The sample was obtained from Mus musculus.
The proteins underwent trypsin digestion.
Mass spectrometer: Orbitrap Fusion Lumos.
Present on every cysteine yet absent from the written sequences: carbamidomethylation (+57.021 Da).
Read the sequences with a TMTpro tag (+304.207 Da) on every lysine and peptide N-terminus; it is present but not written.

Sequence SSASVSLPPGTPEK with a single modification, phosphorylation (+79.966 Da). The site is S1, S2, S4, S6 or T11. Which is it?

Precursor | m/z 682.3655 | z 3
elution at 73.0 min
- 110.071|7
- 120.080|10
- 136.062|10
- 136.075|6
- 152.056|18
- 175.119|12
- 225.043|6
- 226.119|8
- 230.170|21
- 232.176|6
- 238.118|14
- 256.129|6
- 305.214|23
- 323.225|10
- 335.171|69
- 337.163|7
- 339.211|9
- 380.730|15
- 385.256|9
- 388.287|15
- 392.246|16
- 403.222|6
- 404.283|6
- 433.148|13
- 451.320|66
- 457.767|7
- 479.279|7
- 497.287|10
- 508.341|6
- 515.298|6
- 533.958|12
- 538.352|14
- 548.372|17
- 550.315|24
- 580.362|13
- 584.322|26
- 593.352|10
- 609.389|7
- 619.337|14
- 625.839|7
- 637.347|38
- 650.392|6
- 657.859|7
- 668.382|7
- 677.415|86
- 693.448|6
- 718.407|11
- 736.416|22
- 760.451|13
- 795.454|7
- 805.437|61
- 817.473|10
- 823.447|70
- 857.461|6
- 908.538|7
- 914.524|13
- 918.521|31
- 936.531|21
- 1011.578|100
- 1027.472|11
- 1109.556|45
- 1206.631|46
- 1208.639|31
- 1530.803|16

The modification is on T11: SSASVSLPPGT[+79.9663]PEK. Supporting ion data: b6 at 823.447, b7 at 936.531 and y7 at 1109.556. Fit: T11, not S6. It is T11, and not S4, that fits b4 at 637.347, b6 at 823.447 and y7 at 1109.556. b4 at 637.347, b6 at 823.447 and y7 at 1109.556 will fit T11 but will not fit S2.

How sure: almost certain, 99%
Matched peaks: 305.214 [tag ion], 339.211 [y3 2+], 380.730 [y4-H3PO4 2+], 392.246 [b1], 433.148 [internal PPGT[+79.9663]], 451.320 [y1], 457.767 [y6-H3PO4 2+], 479.279 [b2], 550.315 [b3], 580.362 [y2], 619.337 [b4-H2O], 637.347 [b4], 677.415 [y3], 718.407 [b5-H2O], 736.416 [b5], 760.451 [y4-H3PO4], 795.454 [a6], 805.437 [b6-H2O], 817.473 [y5-H3PO4], 823.447 [b6], 908.538 [a7], 914.524 [y6-H3PO4], 918.521 [b7-H2O], 936.531 [b7], 1011.578 [y7-H3PO4], 1109.556 [y7]